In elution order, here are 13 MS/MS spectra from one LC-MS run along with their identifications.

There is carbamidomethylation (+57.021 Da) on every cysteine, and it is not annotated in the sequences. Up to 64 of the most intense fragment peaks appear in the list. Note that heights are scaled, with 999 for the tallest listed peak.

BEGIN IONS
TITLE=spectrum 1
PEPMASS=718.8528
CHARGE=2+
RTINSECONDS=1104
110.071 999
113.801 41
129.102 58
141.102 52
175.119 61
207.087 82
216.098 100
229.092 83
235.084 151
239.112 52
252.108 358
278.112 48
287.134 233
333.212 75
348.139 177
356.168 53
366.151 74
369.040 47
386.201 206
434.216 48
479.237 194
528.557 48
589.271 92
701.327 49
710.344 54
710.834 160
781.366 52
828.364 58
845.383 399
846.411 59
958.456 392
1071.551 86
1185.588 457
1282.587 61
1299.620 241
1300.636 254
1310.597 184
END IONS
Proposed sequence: HNNLIQQGNNER - confident, 99%
Elemental formula: C57H93N23O21
Measured neutral mass: 1435.691 Da
Ions assigned:
m/z 110.071: immonium H
m/z 1185.588: y10
m/z 845.383: y7
m/z 958.456: y8
m/z 252.108: b2
m/z 1299.620: y11
m/z 287.134: y2-NH3
m/z 479.237: b4
m/z 348.139: b3-H2O
m/z 235.084: b2-NH3
m/z 589.271: y5
m/z 1071.551: y9
m/z 229.092: NN internal
m/z 366.151: b3
m/z 175.119: y1
m/z 828.364: y7-NH3
m/z 710.344: precursor-NH3²⁺

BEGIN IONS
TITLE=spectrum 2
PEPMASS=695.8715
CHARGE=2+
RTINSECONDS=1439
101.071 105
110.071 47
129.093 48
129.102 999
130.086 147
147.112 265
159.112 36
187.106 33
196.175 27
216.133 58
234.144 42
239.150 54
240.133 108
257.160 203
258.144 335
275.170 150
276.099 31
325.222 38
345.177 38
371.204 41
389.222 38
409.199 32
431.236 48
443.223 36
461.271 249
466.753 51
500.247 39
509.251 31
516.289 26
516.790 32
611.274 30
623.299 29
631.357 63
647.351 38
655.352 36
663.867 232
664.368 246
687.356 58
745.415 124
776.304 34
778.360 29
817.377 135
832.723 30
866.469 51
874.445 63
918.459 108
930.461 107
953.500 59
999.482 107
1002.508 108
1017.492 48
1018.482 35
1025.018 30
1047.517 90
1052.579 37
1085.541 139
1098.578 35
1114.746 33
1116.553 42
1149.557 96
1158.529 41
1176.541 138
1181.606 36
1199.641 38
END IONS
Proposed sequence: KLM(+15.99)QENGISVQK - confident, 99%
Elemental formula: C58H103N17O20S
Measured neutral mass: 1389.728 Da
Ions assigned:
m/z 129.102: y1-H2O
m/z 258.144: y2-NH3
m/z 147.112: y1
m/z 461.271: y4
m/z 664.368: precursor-CH4SO²⁺ M+1
m/z 663.867: precursor-CH4SO²⁺
m/z 257.160: y2-H2O
m/z 275.170: y2
m/z 130.086: y1-NH3
m/z 817.377: b7
m/z 745.415: y7
m/z 1002.508: y9
m/z 930.461: b8
m/z 999.482: b9-H2O
m/z 101.071: immonium Q
m/z 1149.557: y10
m/z 874.445: y8
m/z 953.500: b9-CH4SO
m/z 687.356: precursor-NH3²⁺
m/z 866.469: b8-CH4SO
m/z 1017.492: b9
m/z 1116.553: b10
m/z 371.204: b3-H2O
m/z 500.247: b4-NH3
m/z 325.222: b3-CH4SO
m/z 389.222: b3
m/z 1098.578: b10-H2O
m/z 409.199: b7²⁺
m/z 509.251: b9²⁺
m/z 623.299: y11-NH3²⁺

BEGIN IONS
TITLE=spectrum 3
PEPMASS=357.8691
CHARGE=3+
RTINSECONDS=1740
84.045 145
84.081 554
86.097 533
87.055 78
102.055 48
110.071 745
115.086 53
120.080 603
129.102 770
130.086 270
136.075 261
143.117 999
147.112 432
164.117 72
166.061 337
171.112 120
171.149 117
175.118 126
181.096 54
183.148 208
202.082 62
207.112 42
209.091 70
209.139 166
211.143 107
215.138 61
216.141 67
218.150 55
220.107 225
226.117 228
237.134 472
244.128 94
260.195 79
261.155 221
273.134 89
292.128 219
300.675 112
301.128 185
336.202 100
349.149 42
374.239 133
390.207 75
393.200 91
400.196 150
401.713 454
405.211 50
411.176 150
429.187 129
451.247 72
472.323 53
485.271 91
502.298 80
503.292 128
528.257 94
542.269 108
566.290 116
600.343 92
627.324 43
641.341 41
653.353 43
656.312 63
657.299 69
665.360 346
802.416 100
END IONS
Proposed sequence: AVVHYQLNK - confident, 99%
Elemental formula: C49H78N14O13
Measured neutral mass: 1070.585 Da
Ions assigned:
m/z 143.117: a2
m/z 129.102: y1-H2O
m/z 110.071: immonium H
m/z 84.081: immonium K-NH3
m/z 86.097: immonium L/I
m/z 237.134: VH internal
m/z 401.713: y6²⁺
m/z 147.112: y1
m/z 665.360: y5
m/z 130.086: y1-NH3
m/z 136.075: immonium Y
m/z 261.155: y2
m/z 292.128: YQ internal
m/z 301.128: HY internal
m/z 209.139: VH-CO internal
m/z 400.196: VHY internal
m/z 84.045: immonium Q-NH3
m/z 374.239: y3
m/z 429.187: HYQ internal
m/z 171.112: b2
m/z 542.269: HYQL internal
m/z 336.202: VVH internal
m/z 802.416: y6
m/z 528.257: VHYQ internal
m/z 244.128: y2-NH3
m/z 393.200: y6-NH3²⁺
m/z 485.271: y4-NH3
m/z 273.134: HY-CO internal
m/z 502.298: y4
m/z 87.055: immonium N
m/z 451.247: y7²⁺
m/z 405.211: YQL internal

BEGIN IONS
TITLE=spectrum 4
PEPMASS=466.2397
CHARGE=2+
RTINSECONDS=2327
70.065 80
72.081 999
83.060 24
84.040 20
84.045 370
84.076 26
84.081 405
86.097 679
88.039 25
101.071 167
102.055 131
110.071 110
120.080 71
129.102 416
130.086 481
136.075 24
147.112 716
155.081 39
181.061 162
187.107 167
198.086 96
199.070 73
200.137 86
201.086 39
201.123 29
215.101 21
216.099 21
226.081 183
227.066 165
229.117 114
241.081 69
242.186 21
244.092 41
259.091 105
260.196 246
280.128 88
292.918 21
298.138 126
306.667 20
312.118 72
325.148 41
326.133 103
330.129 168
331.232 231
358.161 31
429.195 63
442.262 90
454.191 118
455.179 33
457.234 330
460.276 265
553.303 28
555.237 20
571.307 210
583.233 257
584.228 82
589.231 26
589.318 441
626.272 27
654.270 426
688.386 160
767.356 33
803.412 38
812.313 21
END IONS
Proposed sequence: QDVEEAIK - confident, 99%
Elemental formula: C39H66N10O16
Measured neutral mass: 930.465 Da
Ions assigned:
m/z 72.081: immonium V
m/z 147.112: y1
m/z 86.097: immonium L/I
m/z 130.086: y1-NH3
m/z 589.318: y5
m/z 654.270: b6-H2O
m/z 129.102: y1-H2O
m/z 84.081: immonium K-NH3
m/z 84.045: immonium E-H2O
m/z 457.234: precursor-H2O²⁺
m/z 460.276: y4
m/z 583.233: b5-H2O
m/z 260.196: y2
m/z 331.232: y3
m/z 571.307: y5-H2O
m/z 226.081: b2-H2O
m/z 330.129: EEA internal
m/z 187.107: DV-CO internal
m/z 101.071: a1
m/z 227.066: b2-NH3
m/z 688.386: y6
m/z 102.055: immonium E
m/z 454.191: b4-H2O
m/z 229.117: VE internal
m/z 259.091: EE internal
m/z 326.133: b3-NH3
m/z 442.262: y4-H2O
m/z 312.118: EEA-H2O internal
m/z 241.081: EE-H2O internal
m/z 429.195: VEEA internal
m/z 325.148: b3-H2O
m/z 244.092: b2
m/z 201.086: EA internal
m/z 803.412: y7
m/z 455.179: b4-NH3
m/z 767.356: b7-H2O
m/z 358.161: VEE internal
m/z 201.123: VE-CO internal
m/z 88.039: immonium D
m/z 215.101: DV internal
m/z 242.186: y2-H2O
m/z 216.099: a2

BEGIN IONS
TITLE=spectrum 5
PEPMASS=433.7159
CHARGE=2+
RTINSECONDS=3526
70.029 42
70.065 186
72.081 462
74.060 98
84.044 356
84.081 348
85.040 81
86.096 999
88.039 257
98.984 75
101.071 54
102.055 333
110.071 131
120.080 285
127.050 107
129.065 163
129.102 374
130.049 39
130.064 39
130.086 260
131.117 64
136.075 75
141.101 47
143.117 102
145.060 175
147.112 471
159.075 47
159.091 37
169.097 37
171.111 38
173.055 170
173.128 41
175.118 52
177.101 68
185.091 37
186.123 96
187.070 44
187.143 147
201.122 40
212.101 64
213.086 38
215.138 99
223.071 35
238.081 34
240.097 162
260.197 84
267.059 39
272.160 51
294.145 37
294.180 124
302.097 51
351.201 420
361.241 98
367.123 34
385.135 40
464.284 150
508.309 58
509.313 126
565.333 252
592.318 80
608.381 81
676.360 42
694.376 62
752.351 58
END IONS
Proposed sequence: DGETIGFK - confident, 99%
Elemental formula: C38H59N9O14
Measured neutral mass: 865.417 Da
Ions assigned:
m/z 86.096: immonium L/I
m/z 147.112: y1
m/z 351.201: y3
m/z 129.102: y1-H2O
m/z 84.044: immonium E-H2O
m/z 84.081: immonium K-NH3
m/z 102.055: immonium E
m/z 120.080: immonium F
m/z 130.086: y1-NH3
m/z 88.039: a1
m/z 565.333: y5
m/z 145.060: a2
m/z 173.055: b2
m/z 464.284: y4
m/z 187.143: TI-CO internal
m/z 294.180: y2
m/z 143.117: IG-CO internal
m/z 215.138: TI internal
m/z 74.060: immonium T
m/z 694.376: y6
m/z 302.097: b3
m/z 272.160: TIG internal
m/z 159.075: GE-CO internal
m/z 187.070: GE internal
m/z 676.360: y6-H2O
m/z 385.135: b4-H2O
m/z 171.111: IG internal

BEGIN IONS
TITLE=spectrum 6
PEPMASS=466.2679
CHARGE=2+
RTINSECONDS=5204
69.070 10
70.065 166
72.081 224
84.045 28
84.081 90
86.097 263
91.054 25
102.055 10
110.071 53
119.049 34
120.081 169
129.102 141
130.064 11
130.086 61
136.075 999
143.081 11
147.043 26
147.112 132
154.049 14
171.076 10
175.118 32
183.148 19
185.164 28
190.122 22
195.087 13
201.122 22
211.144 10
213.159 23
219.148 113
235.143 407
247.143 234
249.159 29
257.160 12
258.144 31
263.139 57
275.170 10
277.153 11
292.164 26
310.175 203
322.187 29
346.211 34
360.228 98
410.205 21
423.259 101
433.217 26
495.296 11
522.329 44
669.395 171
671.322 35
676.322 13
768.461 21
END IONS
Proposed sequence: YVFVLYK - confident, 99%
Elemental formula: C49H70N8O10
Measured neutral mass: 930.521 Da
Ions assigned:
m/z 136.075: immonium Y
m/z 235.143: a2
m/z 86.097: immonium L/I
m/z 247.143: VF internal
m/z 72.081: immonium V
m/z 310.175: y2
m/z 669.395: y5
m/z 120.081: immonium F
m/z 129.102: y1-H2O
m/z 147.112: y1
m/z 219.148: VF-CO internal
m/z 423.259: y3
m/z 360.228: FVL internal
m/z 84.081: immonium K-NH3
m/z 130.086: y1-NH3
m/z 263.139: b2
m/z 522.329: y4
m/z 346.211: VFV internal
m/z 249.159: LY-CO internal
m/z 185.164: VL-CO internal
m/z 292.164: y2-H2O
m/z 213.159: VL internal
m/z 410.205: b3
m/z 768.461: y6
m/z 277.153: LY internal

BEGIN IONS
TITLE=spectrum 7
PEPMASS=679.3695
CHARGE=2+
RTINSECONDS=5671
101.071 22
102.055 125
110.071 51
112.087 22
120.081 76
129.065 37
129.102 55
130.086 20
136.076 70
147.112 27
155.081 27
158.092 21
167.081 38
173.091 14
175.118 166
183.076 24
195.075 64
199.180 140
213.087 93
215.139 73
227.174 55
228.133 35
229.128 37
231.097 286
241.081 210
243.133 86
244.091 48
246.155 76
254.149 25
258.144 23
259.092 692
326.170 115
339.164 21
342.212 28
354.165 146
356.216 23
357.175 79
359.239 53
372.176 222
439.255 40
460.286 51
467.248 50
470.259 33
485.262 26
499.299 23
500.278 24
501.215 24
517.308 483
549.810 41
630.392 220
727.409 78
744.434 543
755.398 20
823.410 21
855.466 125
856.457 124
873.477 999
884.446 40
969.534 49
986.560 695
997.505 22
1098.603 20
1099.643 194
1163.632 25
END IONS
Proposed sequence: EEIIENLGTIAR - confident, 99%
Elemental formula: C58H100N16O21
Measured neutral mass: 1356.724 Da
Ions assigned:
m/z 873.477: y8
m/z 986.560: y9
m/z 259.092: b2
m/z 744.434: y7
m/z 517.308: y5
m/z 231.097: a2
m/z 372.176: b3
m/z 630.392: y6
m/z 241.081: b2-H2O
m/z 1099.643: y10
m/z 175.118: y1
m/z 354.165: b3-H2O
m/z 199.180: II-CO internal
m/z 855.466: y8-H2O
m/z 102.055: a1
m/z 856.457: y8-NH3
m/z 243.133: EI internal
m/z 357.175: IEN internal
m/z 727.409: y7-NH3
m/z 246.155: y2
m/z 215.139: TI internal
m/z 227.174: II internal
m/z 359.239: y3
m/z 460.286: y4
m/z 467.248: b4-H2O
m/z 969.534: y9-NH3
m/z 244.091: EN internal
m/z 229.128: y2-NH3
m/z 228.133: NL internal
m/z 470.259: IIEN internal
m/z 342.212: y3-NH3
m/z 485.262: b4
m/z 500.278: y5-NH3
m/z 499.299: y5-H2O
m/z 356.216: EII internal
m/z 112.087: immonium R-NH3
m/z 823.410: b7-H2O
m/z 158.092: y1-NH3
m/z 339.164: IEN-H2O internal

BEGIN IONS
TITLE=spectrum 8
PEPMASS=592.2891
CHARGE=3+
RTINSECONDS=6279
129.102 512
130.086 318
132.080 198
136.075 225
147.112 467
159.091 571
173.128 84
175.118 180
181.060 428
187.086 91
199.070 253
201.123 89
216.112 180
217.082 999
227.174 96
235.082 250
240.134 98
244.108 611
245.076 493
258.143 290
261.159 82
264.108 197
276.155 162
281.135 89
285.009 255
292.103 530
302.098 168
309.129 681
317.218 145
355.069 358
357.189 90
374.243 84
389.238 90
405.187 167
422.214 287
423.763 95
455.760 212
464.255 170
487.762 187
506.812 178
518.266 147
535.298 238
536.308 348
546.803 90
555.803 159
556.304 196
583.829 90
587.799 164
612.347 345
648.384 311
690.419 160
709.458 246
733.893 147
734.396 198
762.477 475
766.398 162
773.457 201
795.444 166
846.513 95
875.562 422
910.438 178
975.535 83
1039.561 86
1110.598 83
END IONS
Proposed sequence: DEGWLAEHM(+15.99)LIM(+15.99)GLK - confident, 99%
Elemental formula: C78H123N19O24S2
Measured neutral mass: 1773.845 Da
Ions assigned:
m/z 217.082: a2
m/z 159.091: immonium W
m/z 129.102: y1-H2O
m/z 245.076: b2
m/z 147.112: y1
m/z 130.086: y1-NH3
m/z 455.760: y8-CH4SO²⁺
m/z 773.457: y7-CH4SO
m/z 556.304: y10-CH4SO²⁺ M+1
m/z 487.762: y8²⁺
m/z 464.255: y4
m/z 302.098: b3
m/z 587.799: y10²⁺
m/z 690.419: y6
m/z 555.803: y10-CH4SO²⁺
m/z 317.218: y3
m/z 357.189: GWL internal
m/z 1039.561: y9-CH4SO
m/z 1110.598: y10-CH4SO

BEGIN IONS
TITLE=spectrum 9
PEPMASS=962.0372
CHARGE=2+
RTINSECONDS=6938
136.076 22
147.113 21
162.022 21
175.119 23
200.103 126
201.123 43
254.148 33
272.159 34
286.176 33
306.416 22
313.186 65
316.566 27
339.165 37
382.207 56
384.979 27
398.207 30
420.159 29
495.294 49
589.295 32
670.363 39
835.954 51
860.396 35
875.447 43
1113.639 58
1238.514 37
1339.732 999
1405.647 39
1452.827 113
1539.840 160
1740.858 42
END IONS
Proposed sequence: AQLASLPETLQNQLLQR - probable, 90%
Elemental formula: C83H143N25O27
Measured neutral mass: 1922.060 Da
Ions assigned:
m/z 1339.732: y11
m/z 1539.840: y13
m/z 200.103: b2
m/z 1452.827: y12
m/z 313.186: b3
m/z 1113.639: y9
m/z 201.123: SL internal
m/z 670.363: y11²⁺
m/z 272.159: LAS internal
m/z 254.148: LAS-H2O internal
m/z 175.119: y1

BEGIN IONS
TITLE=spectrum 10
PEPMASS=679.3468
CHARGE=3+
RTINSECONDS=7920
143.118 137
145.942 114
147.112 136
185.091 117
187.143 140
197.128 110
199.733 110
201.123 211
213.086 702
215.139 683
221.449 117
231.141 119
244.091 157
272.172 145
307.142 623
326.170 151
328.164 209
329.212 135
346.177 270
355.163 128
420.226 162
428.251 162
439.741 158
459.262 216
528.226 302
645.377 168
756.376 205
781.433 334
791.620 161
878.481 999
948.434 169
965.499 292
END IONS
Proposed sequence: IETSPDISDLSPTFILCK - probable, 85% or ITESPDISDLSPTFILCK - unlikely, 5%
These differ by one swap of neighbours.
Elemental formula: C90H146N20O31S
Measured neutral mass: 2035.019 Da
Ions assigned for the leading candidate:
m/z 878.481: y7
m/z 213.086: PD internal
m/z 215.139: a2
m/z 307.142: y2
m/z 781.433: y6
m/z 528.226: PDISD internal
m/z 965.499: y8
m/z 346.177: PTF internal
m/z 459.262: PTFI internal
m/z 201.123: IS internal
m/z 328.164: PTF-H2O internal
m/z 756.376: b7
m/z 420.226: y3
m/z 439.741: y7²⁺
m/z 326.170: b3-H2O
m/z 147.112: y1
m/z 185.091: SP internal

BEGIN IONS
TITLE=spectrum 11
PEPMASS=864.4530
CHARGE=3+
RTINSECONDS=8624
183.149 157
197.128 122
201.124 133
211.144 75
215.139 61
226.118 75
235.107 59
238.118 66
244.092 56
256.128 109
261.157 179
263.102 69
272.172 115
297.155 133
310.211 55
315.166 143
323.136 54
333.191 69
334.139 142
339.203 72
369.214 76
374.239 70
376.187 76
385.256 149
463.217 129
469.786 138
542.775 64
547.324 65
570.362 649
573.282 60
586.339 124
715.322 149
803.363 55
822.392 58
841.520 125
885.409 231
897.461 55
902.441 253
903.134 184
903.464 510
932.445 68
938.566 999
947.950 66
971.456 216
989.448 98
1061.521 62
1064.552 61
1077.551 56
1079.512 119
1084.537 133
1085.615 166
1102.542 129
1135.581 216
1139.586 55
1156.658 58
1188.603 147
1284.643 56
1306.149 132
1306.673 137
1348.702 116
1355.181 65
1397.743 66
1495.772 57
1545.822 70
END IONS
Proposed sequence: FGGPTNTQVSLFDAAFPGTLPVLNK - probable, 90%
Elemental formula: C120H183N29O35
Measured neutral mass: 2590.337 Da
Ions assigned:
m/z 938.566: y9
m/z 570.362: y5
m/z 902.441: b9
m/z 885.409: b9-NH3
m/z 971.456: b10-H2O
m/z 261.157: y2
m/z 1085.615: y10
m/z 315.166: QVS internal
m/z 334.139: FDA internal
m/z 469.786: y9²⁺
m/z 297.155: QVS-H2O internal
m/z 1084.537: b11-H2O
m/z 463.217: SLFD internal
m/z 1102.542: b11
m/z 841.520: y8
m/z 256.128: GPT internal
m/z 369.214: PGTL internal
m/z 376.187: LFD internal
m/z 374.239: y3
m/z 238.118: GPT-H2O internal
m/z 1156.658: y11
m/z 803.363: b8
m/z 310.211: LPV internal

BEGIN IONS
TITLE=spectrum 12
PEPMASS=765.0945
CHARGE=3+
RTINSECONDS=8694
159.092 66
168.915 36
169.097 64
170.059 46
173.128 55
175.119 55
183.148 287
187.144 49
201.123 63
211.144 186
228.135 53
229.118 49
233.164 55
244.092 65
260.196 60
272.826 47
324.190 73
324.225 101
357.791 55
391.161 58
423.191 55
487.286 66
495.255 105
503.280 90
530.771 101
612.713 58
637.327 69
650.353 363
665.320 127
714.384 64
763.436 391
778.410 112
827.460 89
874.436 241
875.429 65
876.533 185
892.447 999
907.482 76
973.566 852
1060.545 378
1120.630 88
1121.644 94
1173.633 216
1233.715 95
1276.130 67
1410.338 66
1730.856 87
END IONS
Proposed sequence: ELVGHELNPALFPILFDQIK - confident, 99%
Elemental formula: C109H169N25O29
Measured neutral mass: 2292.262 Da
Ions assigned:
m/z 892.447: b8
m/z 973.566: y8
m/z 763.436: y6
m/z 1060.545: b10
m/z 650.353: y5
m/z 183.148: PI-CO internal
m/z 874.436: b8-H2O
m/z 1173.633: b11
m/z 211.144: PI internal
m/z 876.533: y7
m/z 665.320: b6
m/z 778.410: b7
m/z 495.255: b9²⁺
m/z 530.771: b10²⁺
m/z 324.225: PIL internal
m/z 1233.715: y10
m/z 1121.644: y9 M+1
m/z 503.280: y4
m/z 1120.630: y9
m/z 324.190: b3-H2O
m/z 637.327: a6
m/z 487.286: y8²⁺
m/z 875.429: b8-NH3
m/z 244.092: DQ internal
m/z 169.097: PA internal
m/z 714.384: PILFDQ internal
m/z 260.196: y2
m/z 391.161: FDQ internal
m/z 228.135: LN internal

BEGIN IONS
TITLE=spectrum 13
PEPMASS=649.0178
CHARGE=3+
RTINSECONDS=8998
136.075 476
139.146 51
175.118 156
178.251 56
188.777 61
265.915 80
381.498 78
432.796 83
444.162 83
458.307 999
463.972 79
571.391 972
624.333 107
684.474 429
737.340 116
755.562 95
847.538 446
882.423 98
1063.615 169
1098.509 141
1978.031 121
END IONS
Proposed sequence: GPDGNVQTLSEYILGIIR - probable, 90%
Elemental formula: C86H141N23O28
Measured neutral mass: 1944.032 Da
Ions assigned:
m/z 458.307: y4
m/z 571.391: y5
m/z 136.075: immonium Y
m/z 847.538: y7
m/z 684.474: y6
m/z 1063.615: y9
m/z 175.118: y1
m/z 1098.509: b11
m/z 882.423: b9

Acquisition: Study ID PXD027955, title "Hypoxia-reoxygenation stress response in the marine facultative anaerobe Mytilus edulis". The material is from Mytilus edulis. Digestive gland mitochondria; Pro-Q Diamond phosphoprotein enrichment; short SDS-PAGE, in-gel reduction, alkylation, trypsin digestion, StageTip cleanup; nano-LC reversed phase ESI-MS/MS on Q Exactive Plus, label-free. Recorded for this sample: material: digestive gland mitochondria; extract: phosphoprotein enrichment; treatment: hypoxia-reoxygenation (10 min anoxia, 15 min reoxygenation). The protein sample was treated with trypsin for digestion.